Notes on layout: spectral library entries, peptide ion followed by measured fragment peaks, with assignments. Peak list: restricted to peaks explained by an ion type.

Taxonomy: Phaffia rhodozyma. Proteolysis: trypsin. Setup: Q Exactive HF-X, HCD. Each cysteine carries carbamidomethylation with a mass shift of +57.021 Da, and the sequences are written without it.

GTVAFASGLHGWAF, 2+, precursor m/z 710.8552
110.072 11 Imm-H
120.081 35 Imm-F
131.082 8 a2
141.066 6 b2-18
143.118 7 int VA-28
159.076 16 b2
166.086 34 y1
171.113 10 int VA
173.129 5 int TV-28
195.088 7 int HG
201.122 5 int TV
219.113 13 y2-18
237.123 19 y2
240.134 100 b3-18
258.145 49 b3
301.187 12 a4
308.171 5 int GLH
311.171 9 b4-18
318.181 5 int VAF
329.181 30 b4
381.166 7 int HGW
395.203 9 int SGLH
452.201 5 int HGWA
458.239 9 b5-18
529.277 6 b6-18
617.282 27 y5
787.387 8 y7
856.411 14 y8-18
874.419 19 y8
927.447 22 y9-18
945.457 25 y9
1092.526 23 y10
1163.561 16 y11
1184.579 5 b12
Confidence: 0.99